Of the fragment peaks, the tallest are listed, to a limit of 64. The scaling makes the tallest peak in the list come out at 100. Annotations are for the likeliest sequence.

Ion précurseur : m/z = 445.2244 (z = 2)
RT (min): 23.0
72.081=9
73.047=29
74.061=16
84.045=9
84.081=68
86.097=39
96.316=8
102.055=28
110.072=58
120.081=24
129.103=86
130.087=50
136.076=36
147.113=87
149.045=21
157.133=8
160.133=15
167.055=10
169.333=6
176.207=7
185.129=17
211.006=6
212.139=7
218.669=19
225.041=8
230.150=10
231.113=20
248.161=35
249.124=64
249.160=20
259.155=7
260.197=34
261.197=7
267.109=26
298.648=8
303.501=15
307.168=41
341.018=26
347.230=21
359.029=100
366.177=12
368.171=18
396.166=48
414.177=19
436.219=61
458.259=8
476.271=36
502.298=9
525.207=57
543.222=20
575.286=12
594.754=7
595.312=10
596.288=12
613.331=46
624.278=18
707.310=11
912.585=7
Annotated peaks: y1 147.113, y1-H2O 129.103, imm(K-NH3) 84.081, a2 249.124, prec-H2O 2+ 436.219, imm(H) 110.072, b4-H2O 525.207, y1-NH3 130.087, b3-H2O 396.166, y5 613.331, y5 2+ 307.168, y4 476.271, y2 248.161, a1 102.055, int(HE) 267.109, imm(F) 120.081, y3 347.230, b4 543.222, b3 414.177, b5-H2O 624.278, imm(T) 74.061, int(HEV) 366.177, y2-H2O 230.150, imm(E-H2O) 84.045, imm(V) 72.081, y4-H2O 458.259
Match: EFHEVTK (prob. 0.99)
Modifications: none; Chemical formula: C40H60N10O13; Theoretical neutral mass: 888.4341 Da; Intensity explained: 63%; Backbone bonds with an ion: 5 of 6; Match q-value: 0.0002

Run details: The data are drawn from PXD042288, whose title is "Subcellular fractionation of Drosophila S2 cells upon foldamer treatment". Sample from Drosophila melanogaster. The study examines how synthetic foldamers that mimic double-stranded DNA affect the chromatin-bound proteome, with a focus on interference with the origin recognition complex. Drosophila cells were grown with 10 µM foldamer or without foldamer for 48 h, then separated into subcellular fractions for proteomic comparison. The sample: material: cultured cells; medium: Schneider's Drosophila medium; time: 48 h. Proteolysis was carried out with trypsin. Spectra were acquired by HCD fragmentation; the instrument was Q Exactive HF.